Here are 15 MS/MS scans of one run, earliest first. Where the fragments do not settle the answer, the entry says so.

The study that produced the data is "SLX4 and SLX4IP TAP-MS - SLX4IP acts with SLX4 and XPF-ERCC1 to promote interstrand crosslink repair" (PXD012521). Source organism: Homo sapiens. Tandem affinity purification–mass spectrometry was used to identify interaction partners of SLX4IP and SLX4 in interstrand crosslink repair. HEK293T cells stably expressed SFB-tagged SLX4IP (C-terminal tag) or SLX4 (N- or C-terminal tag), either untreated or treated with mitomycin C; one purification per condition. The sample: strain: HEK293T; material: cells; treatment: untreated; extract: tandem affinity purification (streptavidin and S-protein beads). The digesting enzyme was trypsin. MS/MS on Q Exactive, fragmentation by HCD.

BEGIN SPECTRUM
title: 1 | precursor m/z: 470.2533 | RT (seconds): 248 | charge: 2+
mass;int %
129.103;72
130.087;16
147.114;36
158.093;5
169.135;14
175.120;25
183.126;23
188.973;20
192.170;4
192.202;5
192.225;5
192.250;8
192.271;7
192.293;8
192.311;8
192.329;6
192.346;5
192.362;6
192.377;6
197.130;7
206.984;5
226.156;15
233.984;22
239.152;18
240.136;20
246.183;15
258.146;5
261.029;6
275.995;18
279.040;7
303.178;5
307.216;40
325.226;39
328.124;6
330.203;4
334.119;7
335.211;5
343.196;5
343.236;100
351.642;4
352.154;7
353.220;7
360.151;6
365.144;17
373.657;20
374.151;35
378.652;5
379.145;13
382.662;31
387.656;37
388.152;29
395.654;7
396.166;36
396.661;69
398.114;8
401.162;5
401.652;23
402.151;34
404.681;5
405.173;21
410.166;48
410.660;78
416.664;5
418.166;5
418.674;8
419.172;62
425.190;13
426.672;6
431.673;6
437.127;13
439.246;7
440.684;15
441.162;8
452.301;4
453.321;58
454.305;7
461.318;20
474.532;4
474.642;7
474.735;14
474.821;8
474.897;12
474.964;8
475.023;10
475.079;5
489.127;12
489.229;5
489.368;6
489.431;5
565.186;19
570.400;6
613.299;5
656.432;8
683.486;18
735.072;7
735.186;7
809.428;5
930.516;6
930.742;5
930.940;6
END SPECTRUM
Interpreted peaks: -
Best match: unassigned
Observed mass: 938.492 Da

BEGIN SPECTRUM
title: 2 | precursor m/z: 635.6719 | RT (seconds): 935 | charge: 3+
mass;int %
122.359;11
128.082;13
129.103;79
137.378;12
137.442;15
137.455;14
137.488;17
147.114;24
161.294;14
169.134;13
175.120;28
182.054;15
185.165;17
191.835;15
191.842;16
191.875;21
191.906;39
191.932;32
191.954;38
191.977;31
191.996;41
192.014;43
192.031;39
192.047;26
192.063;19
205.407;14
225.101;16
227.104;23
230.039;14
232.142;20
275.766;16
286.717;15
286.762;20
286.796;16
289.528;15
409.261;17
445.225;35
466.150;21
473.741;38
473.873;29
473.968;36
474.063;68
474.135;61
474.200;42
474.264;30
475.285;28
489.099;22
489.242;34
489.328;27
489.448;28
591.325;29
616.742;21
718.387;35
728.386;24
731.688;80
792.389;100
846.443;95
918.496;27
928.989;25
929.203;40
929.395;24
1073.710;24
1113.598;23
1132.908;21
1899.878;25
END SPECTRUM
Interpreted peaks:
y1	147.11
y6	718.39
y8	846.44
y11	1113.60
b7	792.39
b8²⁺	445.23
y1-H2O	129.10
a2	185.17
Best match: LVSHPEEPVAGAQTDRAK (confidence 0.90)
Molecular formula: C81H133N25O28
Source protein: Regulator of telomere elongation helicase 1 (RTEL1, Q9NZ71)
Organism: Homo sapiens
Observed mass: 1903.994 Da

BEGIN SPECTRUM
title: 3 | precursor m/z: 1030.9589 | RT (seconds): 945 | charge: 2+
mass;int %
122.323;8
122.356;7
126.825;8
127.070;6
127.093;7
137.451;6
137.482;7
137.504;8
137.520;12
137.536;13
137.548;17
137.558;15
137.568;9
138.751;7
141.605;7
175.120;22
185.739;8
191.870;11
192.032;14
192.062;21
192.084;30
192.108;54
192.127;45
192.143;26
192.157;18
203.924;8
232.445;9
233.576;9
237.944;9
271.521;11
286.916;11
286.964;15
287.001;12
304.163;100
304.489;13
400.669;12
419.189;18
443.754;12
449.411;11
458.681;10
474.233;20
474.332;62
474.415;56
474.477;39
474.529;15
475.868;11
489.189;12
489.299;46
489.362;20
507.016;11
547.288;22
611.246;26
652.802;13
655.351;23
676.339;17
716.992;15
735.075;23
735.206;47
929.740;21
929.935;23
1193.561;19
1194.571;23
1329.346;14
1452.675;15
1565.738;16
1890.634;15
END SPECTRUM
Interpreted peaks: -
Best match: unidentified
Observed mass: 2059.903 Da

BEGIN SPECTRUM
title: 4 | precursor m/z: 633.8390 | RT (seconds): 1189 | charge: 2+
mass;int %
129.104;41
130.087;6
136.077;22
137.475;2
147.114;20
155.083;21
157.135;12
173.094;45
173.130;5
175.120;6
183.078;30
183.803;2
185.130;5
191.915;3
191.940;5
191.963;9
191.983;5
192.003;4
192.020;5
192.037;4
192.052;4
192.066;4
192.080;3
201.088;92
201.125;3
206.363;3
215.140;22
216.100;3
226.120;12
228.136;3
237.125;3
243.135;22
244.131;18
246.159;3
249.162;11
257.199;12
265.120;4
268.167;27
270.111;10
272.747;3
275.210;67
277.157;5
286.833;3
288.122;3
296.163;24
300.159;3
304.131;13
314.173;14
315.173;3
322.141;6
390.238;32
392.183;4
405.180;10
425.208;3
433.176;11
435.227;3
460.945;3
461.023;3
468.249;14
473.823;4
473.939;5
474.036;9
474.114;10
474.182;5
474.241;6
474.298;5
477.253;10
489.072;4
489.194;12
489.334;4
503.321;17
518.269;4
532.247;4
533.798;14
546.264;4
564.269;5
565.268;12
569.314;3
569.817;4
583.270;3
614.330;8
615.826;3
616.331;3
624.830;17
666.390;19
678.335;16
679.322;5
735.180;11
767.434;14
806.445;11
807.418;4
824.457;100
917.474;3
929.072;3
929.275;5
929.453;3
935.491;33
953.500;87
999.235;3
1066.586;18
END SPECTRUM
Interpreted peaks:
y1	147.11
y2	275.21
y3	390.24
y4	503.32
y5	666.39
y6	767.43
y7	824.46
y8	953.50
y8²⁺	477.25
y9	1066.59
y9²⁺	533.80
y10²⁺	569.31
b2	201.09
b3	314.17
y1-H2O	129.10
y1-NH3	130.09
y2-H2O	257.20
y7-H2O	806.45
y8-H2O	935.49
y8-H2O²⁺	468.25
b2-H2O	183.08
b3-H2O	296.16
b4-H2O	425.21
b6-H2O	583.27
a2	173.09
p-H2O²⁺	624.83
internal-AI-CO	157.14
internal-AI	185.13
internal-IE-CO	215.14
internal-TY-CO	237.13
internal-IE	243.14
internal-DK	244.13
internal-YI-CO	249.16
internal-TY	265.12
internal-EGT-H2O	270.11
internal-YI	277.16
internal-EGT	288.12
internal-IEG	300.16
internal-GTY-H2O	304.13
internal-GTY	322.14
internal-YID	392.18
internal-GTYI	435.23
immonium Y	136.08
y10²⁺ M+1	569.82
Best match: EAIEGTYIDKK (confidence 0.99)
Molecular formula: C56H91N13O20
Source protein: Small ribosomal subunit protein uS17 (RPS11, P62280)
Organism: Homo sapiens
Observed mass: 1265.663 Da

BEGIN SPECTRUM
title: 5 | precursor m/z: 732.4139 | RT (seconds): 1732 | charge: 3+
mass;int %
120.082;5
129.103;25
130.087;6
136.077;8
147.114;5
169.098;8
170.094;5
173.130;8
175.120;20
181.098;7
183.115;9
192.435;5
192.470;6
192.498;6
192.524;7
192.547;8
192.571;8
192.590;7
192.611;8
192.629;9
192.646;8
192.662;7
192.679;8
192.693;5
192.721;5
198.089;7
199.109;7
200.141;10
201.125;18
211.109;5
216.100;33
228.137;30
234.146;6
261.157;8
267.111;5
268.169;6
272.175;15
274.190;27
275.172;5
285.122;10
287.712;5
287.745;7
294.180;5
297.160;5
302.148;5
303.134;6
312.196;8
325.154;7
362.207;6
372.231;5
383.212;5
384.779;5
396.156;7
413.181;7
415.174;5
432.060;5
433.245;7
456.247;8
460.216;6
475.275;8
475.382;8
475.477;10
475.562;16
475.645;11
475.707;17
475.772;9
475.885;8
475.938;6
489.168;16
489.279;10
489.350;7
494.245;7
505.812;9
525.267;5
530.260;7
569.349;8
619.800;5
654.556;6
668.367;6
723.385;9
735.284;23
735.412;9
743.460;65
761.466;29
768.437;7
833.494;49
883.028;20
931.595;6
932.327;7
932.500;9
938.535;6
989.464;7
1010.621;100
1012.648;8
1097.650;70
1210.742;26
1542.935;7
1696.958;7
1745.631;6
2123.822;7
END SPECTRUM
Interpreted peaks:
y1	175.12
y6	743.46
y6²⁺	372.23
y9	1010.62
y9²⁺	505.81
y10	1097.65
y11	1210.74
y14²⁺	761.47
y16²⁺	833.49
y17²⁺	883.03
b3	216.10
b4	303.13
b6	530.26
y18-NH3²⁺	938.54
b3-H2O	198.09
b4-H2O	285.12
b5-H2O	413.18
internal-PA	169.10
internal-LS-CO	173.13
internal-PT-H2O	181.10
internal-LS-H2O	183.12
internal-PT	199.11
internal-QV-CO	200.14
internal-LS	201.13
internal-QV	228.14
internal-PAV	268.17
internal-PTL	312.20
internal-PSKQK	569.35
Best match: GGTSQVGSPTLLSPAVPSKQKR (confidence 0.90)
Molecular formula: C94H163N29O31
Source protein: Structure-specific endonuclease subunit SLX4 (SLX4, Q8IY92)
Organism: Homo sapiens
Observed mass: 2194.220 Da

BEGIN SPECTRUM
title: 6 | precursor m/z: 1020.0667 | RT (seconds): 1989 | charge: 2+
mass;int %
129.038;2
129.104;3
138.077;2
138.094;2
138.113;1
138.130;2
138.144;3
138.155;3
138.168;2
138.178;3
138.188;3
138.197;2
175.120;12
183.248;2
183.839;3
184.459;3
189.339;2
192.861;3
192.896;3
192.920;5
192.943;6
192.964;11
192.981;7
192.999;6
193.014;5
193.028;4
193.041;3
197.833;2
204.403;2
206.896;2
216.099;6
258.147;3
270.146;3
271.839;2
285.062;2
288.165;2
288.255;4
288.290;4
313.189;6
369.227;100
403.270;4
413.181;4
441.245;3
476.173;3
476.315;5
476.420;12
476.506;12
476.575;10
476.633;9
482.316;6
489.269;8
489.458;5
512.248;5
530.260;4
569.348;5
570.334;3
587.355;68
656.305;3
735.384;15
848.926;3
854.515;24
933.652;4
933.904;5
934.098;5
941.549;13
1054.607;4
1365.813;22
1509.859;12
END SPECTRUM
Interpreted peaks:
y3	403.27
y5	587.36
y8	854.52
y9	941.55
y13	1365.81
y15	1509.86
b3	216.10
b6	530.26
y1-H2O	129.10
y2-NH3	258.15
y5-H2O	569.35
y5-NH3	570.33
b5-H2O	413.18
b6-H2O	512.25
b8-H2O	656.31
internal-PSK	313.19
Best match: GGTSQVGSPTLLSPAVPSKQK (confidence 0.90)
Molecular formula: C88H151N25O30
Source protein: Structure-specific endonuclease subunit SLX4 (SLX4, Q8IY92)
Organism: Homo sapiens
Observed mass: 2038.119 Da

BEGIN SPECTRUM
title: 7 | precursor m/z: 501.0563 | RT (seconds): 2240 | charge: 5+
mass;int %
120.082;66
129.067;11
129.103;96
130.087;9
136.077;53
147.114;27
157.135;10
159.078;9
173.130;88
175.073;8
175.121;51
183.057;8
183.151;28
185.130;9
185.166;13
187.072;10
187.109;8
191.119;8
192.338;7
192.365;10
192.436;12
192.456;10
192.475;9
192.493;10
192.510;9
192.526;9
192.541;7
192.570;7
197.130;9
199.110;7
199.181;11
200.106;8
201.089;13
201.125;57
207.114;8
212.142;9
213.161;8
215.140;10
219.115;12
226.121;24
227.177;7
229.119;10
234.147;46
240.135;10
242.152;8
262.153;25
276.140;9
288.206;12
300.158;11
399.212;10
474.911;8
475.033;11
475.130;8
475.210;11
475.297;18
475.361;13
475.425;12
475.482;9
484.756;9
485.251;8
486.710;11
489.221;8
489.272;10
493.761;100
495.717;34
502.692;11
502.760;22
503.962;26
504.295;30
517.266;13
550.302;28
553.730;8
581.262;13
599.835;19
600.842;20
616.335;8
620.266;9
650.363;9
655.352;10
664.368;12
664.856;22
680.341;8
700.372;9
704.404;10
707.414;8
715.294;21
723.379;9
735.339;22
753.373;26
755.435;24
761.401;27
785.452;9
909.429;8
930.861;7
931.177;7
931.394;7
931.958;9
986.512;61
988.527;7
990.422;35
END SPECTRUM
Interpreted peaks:
y1	147.11
y2	234.15
y6	761.40
y8	986.51
y8²⁺	493.76
y9²⁺	550.30
y10²⁺	599.84
b2	276.14
b10	990.42
b10²⁺	495.72
y1-H2O	129.10
y1-NH3	130.09
y8-H2O²⁺	484.76
y8-NH3²⁺	485.25
y11-H2O²⁺	655.35
b2-CH4SO	212.14
b10-H2O²⁺	486.71
internal-PGA	226.12
internal-DLA	300.16
internal-PQHKFD	753.37
immonium F	120.08
Best match: M(+15.99)KPGATGESDLAEVLPQHKFDSK (confidence 0.90)
Molecular formula: C108H173N29O37S
Source protein: Acyl-CoA dehydrogenase family member 11 (ACAD11, Q709F0)
Organism: Homo sapiens
Observed mass: 2500.245 Da

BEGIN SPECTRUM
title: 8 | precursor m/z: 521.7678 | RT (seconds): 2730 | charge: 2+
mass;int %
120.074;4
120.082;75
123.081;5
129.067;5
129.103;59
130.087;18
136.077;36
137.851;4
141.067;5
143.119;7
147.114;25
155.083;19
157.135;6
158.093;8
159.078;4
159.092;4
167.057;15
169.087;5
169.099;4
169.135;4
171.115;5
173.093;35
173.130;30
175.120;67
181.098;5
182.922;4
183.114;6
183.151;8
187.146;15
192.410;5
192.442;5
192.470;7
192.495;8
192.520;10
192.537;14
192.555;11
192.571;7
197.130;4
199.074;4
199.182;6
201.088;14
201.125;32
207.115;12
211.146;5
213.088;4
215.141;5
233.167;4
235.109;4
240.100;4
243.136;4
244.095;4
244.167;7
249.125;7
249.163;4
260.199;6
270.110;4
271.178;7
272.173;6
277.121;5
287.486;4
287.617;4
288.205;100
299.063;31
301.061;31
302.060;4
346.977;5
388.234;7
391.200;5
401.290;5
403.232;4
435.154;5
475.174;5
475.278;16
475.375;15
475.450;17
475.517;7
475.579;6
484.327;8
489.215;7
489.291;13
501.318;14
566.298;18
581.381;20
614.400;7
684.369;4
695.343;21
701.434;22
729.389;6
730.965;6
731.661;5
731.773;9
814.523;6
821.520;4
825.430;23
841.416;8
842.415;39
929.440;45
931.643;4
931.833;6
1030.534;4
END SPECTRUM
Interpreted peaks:
y1	175.12
y2	288.21
y3	403.23
y4	566.30
y5	695.34
y6	842.42
y7	929.44
b2	201.13
y1-NH3	158.09
y2-NH3	271.18
b2-H2O	183.11
a2	173.13
immonium F	120.08
immonium Y	136.08
Best match: ISFEYDLR (confidence 0.99)
Molecular formula: C48H71N11O15
Source protein: Cell division control protein 45 homolog (CDC45, O75419)
Organism: Homo sapiens
Observed mass: 1041.521 Da

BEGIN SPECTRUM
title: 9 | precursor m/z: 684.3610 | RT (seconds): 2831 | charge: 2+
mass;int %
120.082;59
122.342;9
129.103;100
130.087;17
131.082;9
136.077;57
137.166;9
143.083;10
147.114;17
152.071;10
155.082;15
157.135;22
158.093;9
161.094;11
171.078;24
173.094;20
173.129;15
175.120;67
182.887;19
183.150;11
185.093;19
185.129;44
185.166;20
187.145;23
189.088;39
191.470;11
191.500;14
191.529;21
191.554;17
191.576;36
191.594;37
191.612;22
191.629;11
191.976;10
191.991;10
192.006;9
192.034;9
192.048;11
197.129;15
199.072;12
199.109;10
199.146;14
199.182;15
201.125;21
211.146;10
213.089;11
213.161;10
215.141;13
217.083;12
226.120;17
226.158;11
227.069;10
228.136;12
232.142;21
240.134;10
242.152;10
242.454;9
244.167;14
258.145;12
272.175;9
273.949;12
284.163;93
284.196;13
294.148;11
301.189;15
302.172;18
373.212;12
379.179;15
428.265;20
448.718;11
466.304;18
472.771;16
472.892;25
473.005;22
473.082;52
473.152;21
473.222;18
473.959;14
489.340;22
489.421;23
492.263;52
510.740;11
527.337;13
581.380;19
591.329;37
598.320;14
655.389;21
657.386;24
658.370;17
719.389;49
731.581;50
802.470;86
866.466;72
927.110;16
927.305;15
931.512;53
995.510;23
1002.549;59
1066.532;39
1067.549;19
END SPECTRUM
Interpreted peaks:
y1	175.12
y2	232.14
y3	379.18
y4	492.26
y5	591.33
y6	719.39
y7	866.47
y8	995.51
y9	1066.53
b2	189.09
b3	302.17
b4	373.21
y1-NH3	158.09
y4-CH4SO	428.27
y5-CH4SO	527.34
y6-CH4SO	655.39
y8-CH4SO	931.51
y9-CH4SO	1002.55
b2-H2O	171.08
b3-H2O	284.16
a2	161.09
immonium F	120.08
Best match: STLAEFQVIM(+15.99)GR (confidence 0.99)
Molecular formula: C59H98N16O19S
Source protein: TRPM8 channel-associated factor 1 (TCAF1, Q9Y4C2)
Organism: Homo sapiens
Observed mass: 1366.707 Da

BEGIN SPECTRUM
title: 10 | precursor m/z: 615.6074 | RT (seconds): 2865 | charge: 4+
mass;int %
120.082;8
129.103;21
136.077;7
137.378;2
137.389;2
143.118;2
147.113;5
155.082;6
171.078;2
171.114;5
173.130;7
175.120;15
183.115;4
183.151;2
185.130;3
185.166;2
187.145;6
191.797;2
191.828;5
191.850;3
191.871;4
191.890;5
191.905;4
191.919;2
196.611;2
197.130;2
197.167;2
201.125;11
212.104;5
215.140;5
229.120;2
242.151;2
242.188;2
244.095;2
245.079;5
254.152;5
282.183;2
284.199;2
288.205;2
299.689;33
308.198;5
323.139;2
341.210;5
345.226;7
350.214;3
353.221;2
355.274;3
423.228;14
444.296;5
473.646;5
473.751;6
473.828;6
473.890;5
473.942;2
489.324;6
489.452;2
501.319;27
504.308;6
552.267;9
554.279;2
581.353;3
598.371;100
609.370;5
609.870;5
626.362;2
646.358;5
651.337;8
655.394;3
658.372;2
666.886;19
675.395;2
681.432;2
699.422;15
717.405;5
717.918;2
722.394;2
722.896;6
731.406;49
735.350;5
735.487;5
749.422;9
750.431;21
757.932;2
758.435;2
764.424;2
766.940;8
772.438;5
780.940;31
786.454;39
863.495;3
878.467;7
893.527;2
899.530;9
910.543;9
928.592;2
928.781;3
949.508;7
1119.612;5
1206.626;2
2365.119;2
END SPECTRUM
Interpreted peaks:
y1	175.12
y3	345.23
y4	444.30
y5	501.32
y6	598.37
y6²⁺	299.69
y7	699.42
y7²⁺	350.21
y8	786.45
y9	899.53
b2	242.19
b3	355.27
b8	910.54
b11²⁺	609.37
b12²⁺	666.89
b13²⁺	731.41
b14²⁺	780.94
y7-H2O²⁺	341.21
b6-H2O	681.43
b12-NH3²⁺	658.37
b13-NH3²⁺	722.90
internal-VA-CO	143.12
internal-PG	155.08
internal-VA	171.11
internal-LS-CO	173.13
internal-LS-H2O	183.12
internal-LS	201.13
internal-PN	212.10
internal-ID	229.12
internal-DE	245.08
internal-PGV	254.15
internal-PPI	308.20
internal-PGVV	353.22
internal-PPID	423.23
internal-PPIDE	552.27
internal-PPIDEV	651.34
b11²⁺ M+1	609.87
Best match: KLLSKEPNPPIDEVISTPGVVAR (confidence 0.99)
Molecular formula: C110H187N29O34
Source protein: Importin subunit alpha-5 (KPNA1, P52294)
Organism: Homo sapiens
Observed mass: 2458.400 Da

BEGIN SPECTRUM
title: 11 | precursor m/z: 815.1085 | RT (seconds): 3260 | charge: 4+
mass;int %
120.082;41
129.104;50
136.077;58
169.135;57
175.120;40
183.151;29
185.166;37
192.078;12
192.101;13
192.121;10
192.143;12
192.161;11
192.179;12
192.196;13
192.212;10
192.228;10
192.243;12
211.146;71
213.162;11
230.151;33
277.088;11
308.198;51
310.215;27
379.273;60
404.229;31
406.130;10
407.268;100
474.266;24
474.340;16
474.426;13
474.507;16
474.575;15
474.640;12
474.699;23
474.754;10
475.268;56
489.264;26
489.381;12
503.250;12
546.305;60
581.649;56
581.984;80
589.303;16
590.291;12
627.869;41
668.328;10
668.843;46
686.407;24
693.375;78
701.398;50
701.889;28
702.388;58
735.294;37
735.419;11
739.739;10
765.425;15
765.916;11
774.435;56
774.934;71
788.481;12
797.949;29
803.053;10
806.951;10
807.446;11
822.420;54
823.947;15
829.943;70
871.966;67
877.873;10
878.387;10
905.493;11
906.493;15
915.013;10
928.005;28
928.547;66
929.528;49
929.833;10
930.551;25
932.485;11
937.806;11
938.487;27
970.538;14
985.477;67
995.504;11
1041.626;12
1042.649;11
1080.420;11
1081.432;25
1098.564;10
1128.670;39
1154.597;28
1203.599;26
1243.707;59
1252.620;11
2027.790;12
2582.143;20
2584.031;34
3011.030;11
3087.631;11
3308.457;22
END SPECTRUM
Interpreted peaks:
y1	175.12
y3	404.23
y4	475.27
y5	546.31
y6	693.38
y7	822.42
y8	985.48
y9	1098.56
b15²⁺	877.87
b18²⁺	1080.42
b9-NH3	1081.43
immonium F	120.08
immonium Y	136.08
Best match: SKDHEEDQENVNEAEM(+15.99)EEIYEFAATQR (confidence 0.90)
Molecular formula: C134H201N37O56S
Source protein: Structure-specific endonuclease subunit SLX4 (SLX4, Q8IY92)
Organism: Homo sapiens
Observed mass: 3256.405 Da

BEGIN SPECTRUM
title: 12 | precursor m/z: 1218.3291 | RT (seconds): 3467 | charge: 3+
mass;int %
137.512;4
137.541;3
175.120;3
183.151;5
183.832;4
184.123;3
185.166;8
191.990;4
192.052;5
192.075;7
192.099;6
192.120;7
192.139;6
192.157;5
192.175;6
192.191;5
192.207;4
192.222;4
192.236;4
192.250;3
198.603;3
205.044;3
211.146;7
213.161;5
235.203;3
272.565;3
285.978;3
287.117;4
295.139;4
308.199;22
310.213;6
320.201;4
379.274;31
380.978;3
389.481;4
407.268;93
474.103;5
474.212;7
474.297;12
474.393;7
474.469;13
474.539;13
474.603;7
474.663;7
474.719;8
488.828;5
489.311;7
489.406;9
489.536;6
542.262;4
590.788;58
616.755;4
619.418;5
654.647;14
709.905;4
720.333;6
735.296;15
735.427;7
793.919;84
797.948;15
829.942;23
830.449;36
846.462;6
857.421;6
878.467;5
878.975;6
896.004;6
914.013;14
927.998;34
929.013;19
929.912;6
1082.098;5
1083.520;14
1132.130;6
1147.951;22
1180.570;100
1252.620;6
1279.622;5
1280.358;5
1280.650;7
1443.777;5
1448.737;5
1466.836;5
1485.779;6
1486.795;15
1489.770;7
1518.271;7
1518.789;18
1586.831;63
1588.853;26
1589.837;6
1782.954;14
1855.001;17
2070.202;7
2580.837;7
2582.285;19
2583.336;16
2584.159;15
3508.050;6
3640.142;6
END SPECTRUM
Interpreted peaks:
y1	175.12
y7	857.42
y9	1083.52
y9²⁺	542.26
y10	1180.57
y10²⁺	590.79
y11	1279.62
y13	1489.77
y14	1586.83
y14²⁺	793.92
y16	1782.95
b2	213.16
b3	310.21
b4	407.27
b6	619.42
a2	185.17
a4	379.27
internal-PPL	308.20
Best match: LVPPLVPQRPAQGLM(+15.99)QEPVPPLVPPEHSELSER (confidence 0.90)
Molecular formula: C164H266N44O48S
Source protein: Structure-specific endonuclease subunit SLX4 (SLX4, Q8IY92)
Organism: Homo sapiens
Observed mass: 3651.965 Da

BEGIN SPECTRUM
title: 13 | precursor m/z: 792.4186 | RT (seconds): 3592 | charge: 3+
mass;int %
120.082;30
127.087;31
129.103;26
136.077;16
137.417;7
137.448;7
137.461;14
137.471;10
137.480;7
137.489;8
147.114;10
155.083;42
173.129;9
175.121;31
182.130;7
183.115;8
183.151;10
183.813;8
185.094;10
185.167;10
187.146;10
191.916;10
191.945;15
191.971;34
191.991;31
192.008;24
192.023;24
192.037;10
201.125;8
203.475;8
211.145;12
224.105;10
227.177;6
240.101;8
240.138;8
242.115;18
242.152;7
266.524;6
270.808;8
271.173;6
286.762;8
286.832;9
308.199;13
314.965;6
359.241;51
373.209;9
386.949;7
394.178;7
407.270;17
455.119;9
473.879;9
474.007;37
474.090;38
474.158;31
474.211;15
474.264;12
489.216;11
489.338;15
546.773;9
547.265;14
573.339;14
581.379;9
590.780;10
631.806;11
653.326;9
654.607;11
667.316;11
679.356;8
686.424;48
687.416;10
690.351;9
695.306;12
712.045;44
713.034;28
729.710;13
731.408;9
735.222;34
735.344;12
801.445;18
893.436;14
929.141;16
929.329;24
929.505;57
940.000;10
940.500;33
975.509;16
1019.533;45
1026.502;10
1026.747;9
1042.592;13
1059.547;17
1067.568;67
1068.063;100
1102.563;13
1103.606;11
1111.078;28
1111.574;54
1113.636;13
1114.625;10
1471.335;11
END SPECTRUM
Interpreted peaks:
y1	175.12
y3	359.24
y4	474.26
y5	573.34
y6	686.42
y7	801.45
y8	929.51
y9	1042.59
y10	1113.64
y16²⁺	940.00
y17²⁺	975.51
y19²⁺	1067.57
y19³⁺	712.05
y20²⁺	1111.08
b2	155.08
b3	242.12
b12²⁺	631.81
b13²⁺	667.32
y20-NH3²⁺	1102.56
b3-H2O	224.11
b8-NH3	695.31
b17-NH3²⁺	893.44
a2	127.09
y19²⁺ M+1	1068.06
y20²⁺ M+1	1111.57
Best match: GPSPSASQREHQALQDLVDLAR (confidence 0.99)
Molecular formula: C99H163N33O35
Source protein: Structure-specific endonuclease subunit SLX4 (SLX4, Q8IY92)
Organism: Homo sapiens
Observed mass: 2374.234 Da

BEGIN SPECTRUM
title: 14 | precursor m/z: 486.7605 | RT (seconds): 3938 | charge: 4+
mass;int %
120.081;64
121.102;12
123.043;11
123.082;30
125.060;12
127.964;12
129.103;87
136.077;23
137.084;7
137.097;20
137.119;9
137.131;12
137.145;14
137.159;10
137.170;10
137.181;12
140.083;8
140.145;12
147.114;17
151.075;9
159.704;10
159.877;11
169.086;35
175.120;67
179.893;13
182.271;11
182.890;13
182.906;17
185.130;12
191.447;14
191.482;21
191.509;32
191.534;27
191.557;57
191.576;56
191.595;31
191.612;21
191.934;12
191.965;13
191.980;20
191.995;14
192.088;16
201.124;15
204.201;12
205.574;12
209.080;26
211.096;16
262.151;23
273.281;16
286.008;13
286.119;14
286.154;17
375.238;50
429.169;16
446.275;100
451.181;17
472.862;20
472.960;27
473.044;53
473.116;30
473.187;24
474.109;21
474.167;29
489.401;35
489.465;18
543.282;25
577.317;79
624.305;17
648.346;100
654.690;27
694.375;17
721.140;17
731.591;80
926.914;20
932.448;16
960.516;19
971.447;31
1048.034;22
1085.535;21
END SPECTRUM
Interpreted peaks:
y1	175.12
y2	262.15
y3	375.24
y4	446.28
y5	577.32
b5	543.28
b9	971.45
Best match: KVDEAPSEDLLVAMALSR (confidence 0.90)
Molecular formula: C83H142N22O29S
Source protein: Structure-specific endonuclease subunit SLX4 (SLX4, Q8IY92)
Organism: Homo sapiens
Observed mass: 1943.013 Da

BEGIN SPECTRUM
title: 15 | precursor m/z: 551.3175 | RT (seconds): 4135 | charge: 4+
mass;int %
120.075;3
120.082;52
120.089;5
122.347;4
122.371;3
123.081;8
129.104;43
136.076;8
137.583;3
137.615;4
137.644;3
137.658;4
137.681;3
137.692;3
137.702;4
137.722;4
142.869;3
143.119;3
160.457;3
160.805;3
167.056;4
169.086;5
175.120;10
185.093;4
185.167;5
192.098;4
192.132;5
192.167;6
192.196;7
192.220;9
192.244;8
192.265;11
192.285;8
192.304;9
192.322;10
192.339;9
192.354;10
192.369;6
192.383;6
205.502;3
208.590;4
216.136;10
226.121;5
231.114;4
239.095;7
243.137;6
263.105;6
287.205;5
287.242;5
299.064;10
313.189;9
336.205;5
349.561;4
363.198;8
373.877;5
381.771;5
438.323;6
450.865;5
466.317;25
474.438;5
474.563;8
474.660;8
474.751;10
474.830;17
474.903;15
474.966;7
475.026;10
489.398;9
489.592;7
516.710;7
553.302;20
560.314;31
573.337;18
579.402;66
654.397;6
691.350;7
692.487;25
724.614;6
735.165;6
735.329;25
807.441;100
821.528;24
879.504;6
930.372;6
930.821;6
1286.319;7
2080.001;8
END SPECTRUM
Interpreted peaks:
y1	175.12
y3	363.20
y7	807.44
y10²⁺	560.31
y10³⁺	373.88
b4	466.32
b5	579.40
b6	692.49
b7	821.53
b3-NH3	336.21
a4	438.32
internal-PSK	313.19
immonium F	120.08
Best match: RPVLLIEFDPSKPFSLTSR (confidence 0.90)
Molecular formula: C102H164N26O28
Source protein: DNA repair endonuclease XPF (ERCC4, Q92889)
Organism: Homo sapiens
Observed mass: 2201.241 Da